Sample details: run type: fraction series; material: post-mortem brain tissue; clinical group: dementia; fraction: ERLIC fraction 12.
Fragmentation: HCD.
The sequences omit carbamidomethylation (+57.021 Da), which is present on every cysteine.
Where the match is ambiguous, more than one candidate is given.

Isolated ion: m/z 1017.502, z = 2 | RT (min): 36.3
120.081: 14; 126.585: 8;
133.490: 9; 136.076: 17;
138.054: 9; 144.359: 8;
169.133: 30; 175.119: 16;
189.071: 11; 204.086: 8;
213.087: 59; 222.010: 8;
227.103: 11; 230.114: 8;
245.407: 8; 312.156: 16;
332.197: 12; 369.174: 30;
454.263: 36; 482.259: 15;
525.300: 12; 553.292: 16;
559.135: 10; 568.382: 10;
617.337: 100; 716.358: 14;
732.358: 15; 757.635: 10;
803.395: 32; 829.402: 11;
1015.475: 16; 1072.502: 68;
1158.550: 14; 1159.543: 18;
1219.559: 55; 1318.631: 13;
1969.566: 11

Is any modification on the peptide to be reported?
Yes, record deamidation on N14.

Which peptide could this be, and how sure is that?
PDVGLAYVFGPDAN(+0.98)SGQVAR, firm, 98%

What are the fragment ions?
{"y1": 175.12, "y6": 617.34, "y7": 732.36, "y8": 803.40, "y10": 1015.48, "y11": 1072.50, "y12": 1219.56, "y13": 1318.63, "b2": 213.09, "b3": 312.16, "b4": 369.17, "b5": 482.26, "b6": 553.29, "b7": 716.36, "a5": 454.26, "a6": 525.30, "imm. F": 120.08, "imm. Y": 136.08}

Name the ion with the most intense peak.
m/z 617.337 corresponds to y6, i.e. the last 6 residues (SGQVAR), charge 1+.